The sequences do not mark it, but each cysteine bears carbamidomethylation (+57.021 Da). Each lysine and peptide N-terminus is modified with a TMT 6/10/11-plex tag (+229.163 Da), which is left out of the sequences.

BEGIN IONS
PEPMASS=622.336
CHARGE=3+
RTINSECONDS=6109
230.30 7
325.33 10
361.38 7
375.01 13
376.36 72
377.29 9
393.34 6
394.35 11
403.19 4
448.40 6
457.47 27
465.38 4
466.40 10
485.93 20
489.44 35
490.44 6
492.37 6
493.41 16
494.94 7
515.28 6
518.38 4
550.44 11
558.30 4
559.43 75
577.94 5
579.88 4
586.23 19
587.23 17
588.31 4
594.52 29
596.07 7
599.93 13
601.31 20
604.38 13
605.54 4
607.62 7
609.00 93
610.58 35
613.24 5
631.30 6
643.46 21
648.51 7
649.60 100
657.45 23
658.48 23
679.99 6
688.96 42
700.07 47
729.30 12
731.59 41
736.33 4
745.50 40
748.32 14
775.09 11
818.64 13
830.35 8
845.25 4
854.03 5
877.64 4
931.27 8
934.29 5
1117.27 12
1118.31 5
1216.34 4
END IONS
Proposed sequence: MPAAETTGEVCLK
Certainty: near certain
Next best: none close
Modified residues: only the fixed ones
Molecular formula: C74[13C]8H139N17[15N]2O25S2
Share of listed intensity explained: 57%
Source protein: von Willebrand factor A domain-containing protein 5A (VWA5A, O00534)
Location: 507-519
Order not shown by the fragments: P2-E5
Interpreted peaks:
y3^2+	325.33
b1	361.38
y4^2+	375.01
y1	376.36
y1 isotope	377.29
b7-H2O^2+	457.47
b7^2+	466.40
b8-H2O^2+	485.93
y2	489.44
y2 isotope	490.44
b8^2+	494.94
y7^2+	518.38
b9-H2O^2+	550.44
b9^2+	559.43
b10-H2O^2+	599.93
b10^2+	609.00
y3	649.60
b11-H2O^2+	679.99
b11^2+	688.96
b5	729.30
b12^2+	745.50
y4	748.32
b6	830.35
y5	877.64

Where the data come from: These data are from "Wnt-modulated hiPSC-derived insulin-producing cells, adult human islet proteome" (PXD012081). The sample originates from Homo sapiens. The sample: run type: fraction series; material: hiPSC-derived pancreatic endocrine cells and adult pancreatic islets (mixed in TMT pool); extract: basic pH reversed-phase peptide fraction. Proteolysis: trypsin. Measured on Orbitrap Fusion (CID). The fragment scans are low resolution (about ±0.5 m/z).